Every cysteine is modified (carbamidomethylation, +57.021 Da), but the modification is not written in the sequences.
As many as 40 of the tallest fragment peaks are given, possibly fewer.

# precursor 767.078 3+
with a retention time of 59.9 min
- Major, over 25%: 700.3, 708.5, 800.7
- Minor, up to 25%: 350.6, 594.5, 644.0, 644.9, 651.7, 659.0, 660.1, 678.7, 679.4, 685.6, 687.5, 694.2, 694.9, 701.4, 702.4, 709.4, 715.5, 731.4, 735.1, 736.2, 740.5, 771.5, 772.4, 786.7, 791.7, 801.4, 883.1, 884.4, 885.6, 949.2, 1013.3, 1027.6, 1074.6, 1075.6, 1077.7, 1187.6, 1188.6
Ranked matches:
#1 IFDLENKDVIVELAPEAQQK (0.90)
Chemical formula: C103H167N25O34
Intensity explained: 68%
Bond coverage: 5 of 19
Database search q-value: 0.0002
Protein's organism: Trypanosoma cruzi
Stretches of unproven order: I1-V9, L13-A14, P15-K20
Marked peaks:
m/z 700.3: y6
m/z 350.6: y6++
m/z 884.4: y8
m/z 1074.6: b9
m/z 1187.6: b10
m/z 594.5: b10++
m/z 644.0: b11++
m/z 708.5: b12++
m/z 800.7: b14++
m/z 701.4: y6 isotope
m/z 885.6: y8 isotope
m/z 1075.6: b9 isotope
m/z 1188.6: b10 isotope

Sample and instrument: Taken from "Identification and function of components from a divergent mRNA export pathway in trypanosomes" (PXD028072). The sample was sourced from Trypanosoma cruzi Dm28c. The sample: strain: Dm28c; genotype: wild type. Protein digestion was performed with trypsin. Spectra from LTQ Orbitrap XL ETD. Fragment tolerance: 0.5 m/z.